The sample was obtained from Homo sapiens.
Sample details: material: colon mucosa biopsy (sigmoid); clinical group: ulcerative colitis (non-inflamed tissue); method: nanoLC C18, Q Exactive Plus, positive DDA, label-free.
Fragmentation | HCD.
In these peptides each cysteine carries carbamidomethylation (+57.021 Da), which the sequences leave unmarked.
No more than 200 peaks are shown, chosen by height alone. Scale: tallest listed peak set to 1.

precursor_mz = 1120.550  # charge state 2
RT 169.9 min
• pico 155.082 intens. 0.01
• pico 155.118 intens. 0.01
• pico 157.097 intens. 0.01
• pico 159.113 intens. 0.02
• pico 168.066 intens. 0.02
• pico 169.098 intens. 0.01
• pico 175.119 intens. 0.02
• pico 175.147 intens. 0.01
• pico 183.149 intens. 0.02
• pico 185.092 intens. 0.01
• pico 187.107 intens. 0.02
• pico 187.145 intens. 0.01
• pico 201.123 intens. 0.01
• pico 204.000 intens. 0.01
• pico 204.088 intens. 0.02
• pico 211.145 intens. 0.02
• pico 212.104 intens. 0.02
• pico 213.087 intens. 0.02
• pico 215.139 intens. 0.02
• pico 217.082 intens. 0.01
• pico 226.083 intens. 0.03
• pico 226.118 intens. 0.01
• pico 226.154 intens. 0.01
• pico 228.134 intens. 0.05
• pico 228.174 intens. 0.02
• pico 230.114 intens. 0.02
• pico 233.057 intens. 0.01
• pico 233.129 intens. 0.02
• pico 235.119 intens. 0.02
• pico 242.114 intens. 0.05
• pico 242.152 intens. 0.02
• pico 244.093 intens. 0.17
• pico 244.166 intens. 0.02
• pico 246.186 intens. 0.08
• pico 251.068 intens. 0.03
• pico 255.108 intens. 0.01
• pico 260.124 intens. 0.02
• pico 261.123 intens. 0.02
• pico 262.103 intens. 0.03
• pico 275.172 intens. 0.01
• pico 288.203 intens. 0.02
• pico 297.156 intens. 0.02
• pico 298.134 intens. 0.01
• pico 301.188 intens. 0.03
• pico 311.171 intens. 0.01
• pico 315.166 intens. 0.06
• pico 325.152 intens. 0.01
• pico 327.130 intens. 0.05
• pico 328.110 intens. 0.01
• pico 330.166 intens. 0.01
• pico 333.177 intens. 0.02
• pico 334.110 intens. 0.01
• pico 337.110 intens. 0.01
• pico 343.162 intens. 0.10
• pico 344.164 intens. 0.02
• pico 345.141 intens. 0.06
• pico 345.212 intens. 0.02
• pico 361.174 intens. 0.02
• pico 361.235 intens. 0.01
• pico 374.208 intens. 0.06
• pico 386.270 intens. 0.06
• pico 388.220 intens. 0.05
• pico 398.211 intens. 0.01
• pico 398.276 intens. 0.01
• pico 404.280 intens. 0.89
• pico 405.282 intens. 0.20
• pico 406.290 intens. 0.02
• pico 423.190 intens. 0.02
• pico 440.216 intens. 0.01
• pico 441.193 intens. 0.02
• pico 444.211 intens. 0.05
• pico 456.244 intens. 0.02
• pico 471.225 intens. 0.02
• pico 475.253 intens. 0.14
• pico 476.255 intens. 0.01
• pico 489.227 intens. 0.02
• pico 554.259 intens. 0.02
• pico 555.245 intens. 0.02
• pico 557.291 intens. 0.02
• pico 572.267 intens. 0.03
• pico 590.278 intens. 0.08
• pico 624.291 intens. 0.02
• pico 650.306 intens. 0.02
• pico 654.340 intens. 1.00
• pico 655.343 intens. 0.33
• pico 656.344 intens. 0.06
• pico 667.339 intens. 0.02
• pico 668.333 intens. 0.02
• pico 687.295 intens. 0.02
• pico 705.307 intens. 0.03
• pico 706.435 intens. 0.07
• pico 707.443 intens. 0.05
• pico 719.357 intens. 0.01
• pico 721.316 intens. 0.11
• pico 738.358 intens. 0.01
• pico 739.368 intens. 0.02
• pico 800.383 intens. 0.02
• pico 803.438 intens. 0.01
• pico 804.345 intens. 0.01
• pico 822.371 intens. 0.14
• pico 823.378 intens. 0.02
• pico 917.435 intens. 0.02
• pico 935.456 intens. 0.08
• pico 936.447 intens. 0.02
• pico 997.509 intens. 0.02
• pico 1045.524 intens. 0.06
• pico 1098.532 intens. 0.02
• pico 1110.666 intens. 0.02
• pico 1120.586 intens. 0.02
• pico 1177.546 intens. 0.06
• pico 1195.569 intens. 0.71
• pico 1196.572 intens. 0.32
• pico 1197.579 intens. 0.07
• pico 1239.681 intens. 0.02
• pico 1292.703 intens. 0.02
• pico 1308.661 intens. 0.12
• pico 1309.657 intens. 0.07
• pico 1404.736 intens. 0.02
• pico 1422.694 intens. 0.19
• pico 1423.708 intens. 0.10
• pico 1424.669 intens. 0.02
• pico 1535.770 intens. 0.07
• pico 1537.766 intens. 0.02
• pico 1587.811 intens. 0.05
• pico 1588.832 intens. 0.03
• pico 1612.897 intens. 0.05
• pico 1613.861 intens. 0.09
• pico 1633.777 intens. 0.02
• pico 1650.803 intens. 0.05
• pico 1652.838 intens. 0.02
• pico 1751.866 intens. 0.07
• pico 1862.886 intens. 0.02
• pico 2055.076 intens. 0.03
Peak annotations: 155.082: internal GP, 159.113: internal SV-CO, 169.098: internal SV-H2O, 183.149: internal LP-CO, 187.107: internal SV, 187.145: internal LT-CO, 211.145: internal LP, 212.104: internal QT-H2O, 215.139: internal LT, 217.082: internal TD, 226.154: y2-H2O, 228.134: internal VQ, 230.114: internal QT, 233.129: internal PY-CO, 242.114: internal SGP, 244.093: b3-H2O, 244.166: y2, 261.123: internal PY, 262.103: b3, 297.156: internal SVQ-H2O, 301.188: y3, 315.166: internal SVQ, 327.130: internal QTD-H2O, 330.166: internal TDI, 333.177: a4, 334.110: internal MDS, 343.162: b4-H2O, 344.164: b4-H2O+i, 345.141: internal QTD, 361.174: b4, 374.208: internal LPY, 388.220: y4, 444.211: internal VQTD, 456.244: internal DINL, 471.225: b5-H2O, 475.253: y5, 476.255: y5+i, 489.227: b5, 572.267: b6-H2O, 590.278: b6, 687.295: b7-H2O, 705.307: b7, 721.316: y7, 800.383: b8-H2O, 804.345: y8-H2O, 822.371: y8, 823.378: y8+i, 917.435: y9-H2O, 935.456: y9, 1045.524: b10, 1098.532: y10, 1177.546: y11-H2O, 1195.569: y11, 1196.572: y11+i, 1197.579: y11+2i, 1308.661: y12, 1309.657: y12+i, 1422.694: y13, 1423.708: y13+i, 1535.770: y14, 1633.777: b15-NH3, 1650.803: b15, 1751.866: y16, 1862.886: y17-NH3
Candidate: SSSVQTDINLPYLTMDSSGPK
Match confidence: 99%
Molecular formula: C95H154N24O36S